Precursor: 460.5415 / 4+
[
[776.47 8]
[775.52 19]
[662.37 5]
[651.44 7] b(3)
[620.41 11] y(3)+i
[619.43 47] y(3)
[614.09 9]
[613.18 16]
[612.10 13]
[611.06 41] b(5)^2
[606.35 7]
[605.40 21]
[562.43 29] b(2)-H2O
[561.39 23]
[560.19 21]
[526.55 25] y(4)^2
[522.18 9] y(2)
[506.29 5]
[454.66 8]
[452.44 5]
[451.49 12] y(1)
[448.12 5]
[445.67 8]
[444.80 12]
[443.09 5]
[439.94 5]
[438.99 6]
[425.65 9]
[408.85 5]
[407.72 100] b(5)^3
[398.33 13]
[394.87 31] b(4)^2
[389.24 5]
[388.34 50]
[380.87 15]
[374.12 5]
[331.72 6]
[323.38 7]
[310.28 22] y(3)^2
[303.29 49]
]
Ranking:
* (tmtpro)-FQAHK(tmtpro)PAK(tmtpro) (prob. 0.99)
Calculated monoisotopic mass: 1838.1348 Da; Precursor error: +1.1 ppm; Protein: Leydig cell tumor 10 kDa protein homolog (C19orf53, Q9UNZ5); Residues: 8-15; Order not shown by the fragments: F1-A3

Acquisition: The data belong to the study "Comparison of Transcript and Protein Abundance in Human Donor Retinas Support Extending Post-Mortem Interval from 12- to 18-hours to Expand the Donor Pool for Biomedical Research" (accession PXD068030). Organism of origin: Homo sapiens. Sample details: material: retina (macular punch inferior to fovea); mixed in multiplex: post-mortem interval 12 h and 18 h, 7 donors; fraction: high pH fraction 28% acetonitrile. Protein cleavage by trypsin. Mass spectrometer Orbitrap Eclipse, fragmentation CID. Low-resolution MS/MS; allow 0.5 m/z on fragment masses.